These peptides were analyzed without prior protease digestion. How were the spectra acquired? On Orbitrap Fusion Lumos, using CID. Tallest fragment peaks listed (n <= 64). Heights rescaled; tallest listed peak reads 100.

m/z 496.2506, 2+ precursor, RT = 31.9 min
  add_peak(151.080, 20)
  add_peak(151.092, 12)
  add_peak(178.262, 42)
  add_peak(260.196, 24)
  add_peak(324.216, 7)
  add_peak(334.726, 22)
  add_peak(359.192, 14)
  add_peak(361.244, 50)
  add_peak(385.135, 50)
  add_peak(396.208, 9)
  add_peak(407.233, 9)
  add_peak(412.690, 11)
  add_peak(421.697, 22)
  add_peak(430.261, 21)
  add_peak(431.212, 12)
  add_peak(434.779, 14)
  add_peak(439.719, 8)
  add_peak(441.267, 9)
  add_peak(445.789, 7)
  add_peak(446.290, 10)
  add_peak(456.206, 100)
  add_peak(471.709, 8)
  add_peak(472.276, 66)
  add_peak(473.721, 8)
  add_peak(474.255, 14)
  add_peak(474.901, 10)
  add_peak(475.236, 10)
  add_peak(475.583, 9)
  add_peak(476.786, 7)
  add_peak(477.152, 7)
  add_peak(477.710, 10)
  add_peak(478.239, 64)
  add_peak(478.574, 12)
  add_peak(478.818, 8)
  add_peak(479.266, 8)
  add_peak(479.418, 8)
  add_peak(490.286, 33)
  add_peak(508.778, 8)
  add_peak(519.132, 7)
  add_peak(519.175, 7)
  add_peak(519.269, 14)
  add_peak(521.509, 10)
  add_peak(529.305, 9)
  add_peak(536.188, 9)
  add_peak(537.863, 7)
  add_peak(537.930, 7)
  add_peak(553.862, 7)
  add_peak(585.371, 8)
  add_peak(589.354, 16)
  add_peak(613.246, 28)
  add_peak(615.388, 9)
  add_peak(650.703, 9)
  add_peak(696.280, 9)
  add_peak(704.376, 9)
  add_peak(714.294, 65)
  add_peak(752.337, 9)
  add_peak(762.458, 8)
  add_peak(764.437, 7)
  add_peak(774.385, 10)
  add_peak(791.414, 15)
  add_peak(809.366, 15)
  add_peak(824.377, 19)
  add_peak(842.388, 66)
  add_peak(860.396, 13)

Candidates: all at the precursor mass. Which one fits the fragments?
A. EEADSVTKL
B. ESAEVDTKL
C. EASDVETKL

C (EASDVETKL). b and y ions matched in the spectrum: 3 for A, 4 for B and 8 for C.

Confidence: very strong
Peak labels:
| m/z | ion |
|---|---|
| 260.196 | y2 |
| 361.244 | y3 |
| 490.286 | y4 |
| 589.354 | y5 |
| 704.376 | y6 |
| 791.414 | y7 |
| 396.208 | y7^2+ |
| 860.396 | b8 |
| 472.276 | y4-H2O |
| 774.385 | y7-NH3 |
| 385.135 | b4-H2O |
| 613.246 | b6-H2O |
| 714.294 | b7-H2O |
| 842.388 | b8-H2O |
| 421.697 | b8-H2O^2+ |
| 359.192 | internal ETK |